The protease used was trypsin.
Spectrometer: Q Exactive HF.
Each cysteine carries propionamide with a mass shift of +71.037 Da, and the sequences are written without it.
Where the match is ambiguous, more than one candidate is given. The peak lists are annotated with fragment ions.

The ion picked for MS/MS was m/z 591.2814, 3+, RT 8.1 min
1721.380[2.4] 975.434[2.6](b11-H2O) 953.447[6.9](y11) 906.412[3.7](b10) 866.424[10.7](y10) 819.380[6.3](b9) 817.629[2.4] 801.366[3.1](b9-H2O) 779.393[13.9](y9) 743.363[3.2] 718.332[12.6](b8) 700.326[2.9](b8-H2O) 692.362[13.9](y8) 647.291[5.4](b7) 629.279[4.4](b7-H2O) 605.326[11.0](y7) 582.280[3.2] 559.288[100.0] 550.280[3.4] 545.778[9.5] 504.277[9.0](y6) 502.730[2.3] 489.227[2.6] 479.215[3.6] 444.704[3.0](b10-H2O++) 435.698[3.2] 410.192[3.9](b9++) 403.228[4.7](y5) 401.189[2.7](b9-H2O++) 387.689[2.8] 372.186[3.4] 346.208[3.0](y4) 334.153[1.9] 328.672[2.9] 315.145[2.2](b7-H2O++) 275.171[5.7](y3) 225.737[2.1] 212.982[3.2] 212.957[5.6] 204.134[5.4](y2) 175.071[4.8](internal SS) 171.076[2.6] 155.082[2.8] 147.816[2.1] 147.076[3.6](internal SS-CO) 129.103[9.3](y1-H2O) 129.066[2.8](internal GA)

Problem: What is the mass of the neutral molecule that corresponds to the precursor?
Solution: First m/z − 1.00728, then × 3: 1770.822 Da.

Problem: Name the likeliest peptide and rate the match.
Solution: KEGTGSSATSSSSTTGAAGK (prob. 0.99)

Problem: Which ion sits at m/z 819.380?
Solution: At m/z 819.380 the ion is b9, which denotes the first 9 residues (KEGTGSSAT), charge 1+.

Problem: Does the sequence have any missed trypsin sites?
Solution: Yes: after K1 (1 in all).